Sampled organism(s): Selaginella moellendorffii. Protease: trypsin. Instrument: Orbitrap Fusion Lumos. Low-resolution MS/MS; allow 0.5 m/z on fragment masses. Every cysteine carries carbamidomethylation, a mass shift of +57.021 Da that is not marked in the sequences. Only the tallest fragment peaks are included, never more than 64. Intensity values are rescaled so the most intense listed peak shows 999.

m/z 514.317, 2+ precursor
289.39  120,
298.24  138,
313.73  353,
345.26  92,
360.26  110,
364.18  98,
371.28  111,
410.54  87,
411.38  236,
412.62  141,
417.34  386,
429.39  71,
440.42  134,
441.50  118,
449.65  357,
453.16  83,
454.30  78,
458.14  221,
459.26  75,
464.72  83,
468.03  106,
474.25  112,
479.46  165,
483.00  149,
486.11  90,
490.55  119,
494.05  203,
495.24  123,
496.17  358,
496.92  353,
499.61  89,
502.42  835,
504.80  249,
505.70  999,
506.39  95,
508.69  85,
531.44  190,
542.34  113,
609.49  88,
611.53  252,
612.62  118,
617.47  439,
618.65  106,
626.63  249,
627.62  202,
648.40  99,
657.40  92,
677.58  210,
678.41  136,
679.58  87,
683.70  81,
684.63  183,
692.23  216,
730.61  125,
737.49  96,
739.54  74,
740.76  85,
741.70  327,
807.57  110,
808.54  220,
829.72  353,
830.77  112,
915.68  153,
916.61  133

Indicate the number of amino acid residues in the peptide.
A total of 11 residues.

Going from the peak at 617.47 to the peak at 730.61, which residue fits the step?
Taking the difference yields 113.14, in agreement with leucine or isoleucine (L/I), residue mass 113.08.

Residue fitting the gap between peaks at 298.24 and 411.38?
Gap of 113.14 observed, consistent with residue mass 113.08 for leucine or isoleucine (L/I).

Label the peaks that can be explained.
m/z 289.39: y3
m/z 360.26: y4
m/z 417.34: y5
m/z 617.47: y7
m/z 730.61: y8
m/z 829.72: y9
m/z 298.24: b3
m/z 411.38: b4
m/z 611.53: b6
m/z 739.54: b8
m/z 505.70: precursor-H2O^2
m/z 612.62: b6 13C
m/z 618.65: y7 13C
m/z 830.77: y9 13C

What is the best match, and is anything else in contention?
VVVLVTGAGGR
Estimated probability: 0.99

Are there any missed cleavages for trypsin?
No site was missed.

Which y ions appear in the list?
y3, y4, y5, y7, y8 and y9.

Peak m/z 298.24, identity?
m/z 298.24, ion b3, the first 3 residues (VVV), charge 1+.